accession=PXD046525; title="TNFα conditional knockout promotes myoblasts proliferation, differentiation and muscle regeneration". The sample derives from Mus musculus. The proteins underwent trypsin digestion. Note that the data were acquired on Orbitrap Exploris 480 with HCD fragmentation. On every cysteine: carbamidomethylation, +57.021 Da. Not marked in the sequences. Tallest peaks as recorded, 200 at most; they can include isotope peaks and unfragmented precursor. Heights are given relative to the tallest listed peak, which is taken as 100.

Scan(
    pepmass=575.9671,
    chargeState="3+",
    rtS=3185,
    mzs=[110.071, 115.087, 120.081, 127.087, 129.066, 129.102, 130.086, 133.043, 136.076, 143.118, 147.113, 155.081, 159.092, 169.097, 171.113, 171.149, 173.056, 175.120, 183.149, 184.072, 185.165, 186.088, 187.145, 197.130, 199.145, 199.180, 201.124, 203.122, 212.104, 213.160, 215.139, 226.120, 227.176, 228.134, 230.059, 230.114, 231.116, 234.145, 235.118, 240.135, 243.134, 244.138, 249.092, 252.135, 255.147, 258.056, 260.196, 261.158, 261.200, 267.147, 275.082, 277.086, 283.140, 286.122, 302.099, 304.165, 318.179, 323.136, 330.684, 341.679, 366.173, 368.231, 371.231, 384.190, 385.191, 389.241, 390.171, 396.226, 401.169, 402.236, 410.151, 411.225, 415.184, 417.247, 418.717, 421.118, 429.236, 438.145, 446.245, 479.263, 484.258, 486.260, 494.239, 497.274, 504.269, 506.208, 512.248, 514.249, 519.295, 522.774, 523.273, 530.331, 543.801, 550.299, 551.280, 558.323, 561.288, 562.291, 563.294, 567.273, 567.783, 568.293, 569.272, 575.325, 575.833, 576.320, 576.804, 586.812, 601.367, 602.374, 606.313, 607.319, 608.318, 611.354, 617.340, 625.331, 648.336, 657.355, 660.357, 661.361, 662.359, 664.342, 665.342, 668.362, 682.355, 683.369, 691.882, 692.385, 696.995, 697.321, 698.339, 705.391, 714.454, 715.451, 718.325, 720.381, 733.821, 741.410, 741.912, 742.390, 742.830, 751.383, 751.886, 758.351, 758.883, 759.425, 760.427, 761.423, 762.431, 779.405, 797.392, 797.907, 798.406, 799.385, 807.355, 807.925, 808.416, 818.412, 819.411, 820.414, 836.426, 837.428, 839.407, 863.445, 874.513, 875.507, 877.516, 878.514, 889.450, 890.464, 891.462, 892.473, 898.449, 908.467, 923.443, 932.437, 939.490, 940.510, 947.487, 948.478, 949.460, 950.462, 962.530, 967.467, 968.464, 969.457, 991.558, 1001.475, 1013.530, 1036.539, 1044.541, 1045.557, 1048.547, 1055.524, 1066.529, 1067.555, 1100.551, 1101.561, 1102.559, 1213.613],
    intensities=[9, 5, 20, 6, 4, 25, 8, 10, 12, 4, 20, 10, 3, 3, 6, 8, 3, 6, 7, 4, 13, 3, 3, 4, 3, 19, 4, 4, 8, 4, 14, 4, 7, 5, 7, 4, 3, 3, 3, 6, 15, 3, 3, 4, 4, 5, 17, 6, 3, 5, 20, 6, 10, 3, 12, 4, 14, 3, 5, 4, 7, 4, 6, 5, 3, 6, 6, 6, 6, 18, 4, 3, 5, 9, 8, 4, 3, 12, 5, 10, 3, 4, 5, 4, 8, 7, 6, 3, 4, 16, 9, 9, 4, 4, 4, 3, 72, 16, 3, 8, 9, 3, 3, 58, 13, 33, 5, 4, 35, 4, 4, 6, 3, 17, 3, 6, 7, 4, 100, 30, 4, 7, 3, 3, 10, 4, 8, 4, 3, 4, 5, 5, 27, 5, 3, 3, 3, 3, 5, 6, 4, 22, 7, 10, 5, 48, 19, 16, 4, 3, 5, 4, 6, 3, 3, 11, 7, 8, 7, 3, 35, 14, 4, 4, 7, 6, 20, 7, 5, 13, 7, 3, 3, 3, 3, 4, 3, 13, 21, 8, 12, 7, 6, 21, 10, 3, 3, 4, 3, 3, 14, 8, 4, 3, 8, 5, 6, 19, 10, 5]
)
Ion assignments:
y1: 147.113
y2: 260.196
y3: 389.241
y4: 504.269
y5: 561.288
y6: 660.357
y6++: 330.684
y7: 759.425
y8: 890.464
y9: 947.487
y10: 1044.541
y10++: 522.774
y11: 1101.561
y11++: 551.280
b2: 171.113
b3: 228.134
b5: 396.226
b6: 497.274
b7: 625.331
b8: 682.355
b9: 779.405
b10: 836.426
b11: 967.467
b12: 1066.529
y1-H2O: 129.102
y1-NH3: 130.086
y3-H2O: 371.231
y4-H2O: 486.260
y7-H2O: 741.410
y12-H2O++: 606.313
y17-H2O++: 797.907
b6-H2O: 479.263
b7-H2O: 607.319
b8-H2O: 664.342
b10-H2O: 818.412
b11-H2O: 949.460
a2: 143.118
a5: 368.231
precursor++: 863.445
internal GP-CO: 127.087
internal GP: 155.081
internal PA: 169.097
internal VV-CO: 171.149
internal GD: 173.056
internal QG: 186.088
internal VV: 199.145
internal MV-CO: 203.122
internal GGP: 212.104
internal EL-CO: 215.139
internal GPA: 226.120
internal TQ: 230.114
internal MV: 231.116
internal EL: 243.134
internal QGP: 283.140
internal PGM: 286.122
internal GDE: 302.099
internal TQGP: 384.190
internal PGMV: 385.191
internal VGDE: 401.169
internal GDEL: 415.184
internal PGMVV: 484.258
internal EL iso1: 244.138
y2 iso1: 261.200
y10++ iso1: 523.273
y5 iso1: 562.291
y5 iso2: 563.294
b7-H2O iso1: 608.318
y6 iso1: 661.361
y6 iso2: 662.359
b8-H2O iso1: 665.342
y7 iso1: 760.427
y17-H2O++ iso1: 798.406
b10-H2O iso1: 819.411
b10-H2O iso2: 820.414
b10 iso1: 837.428
y8 iso1: 891.462
y8 iso2: 892.473
b11-H2O iso1: 950.462
b11 iso1: 968.464
y11 iso1: 1102.559
Candidate: IGGPATQGPGMVVGDELK
Confidence: firm
Runners-up: none close
Mods: none
Error: +1.6 ppm
Matched intensity: 50%
Protein's organism: Mus musculus
Measured neutral mass: 1724.879 Da
Peptide ends: one end was not made by the enzyme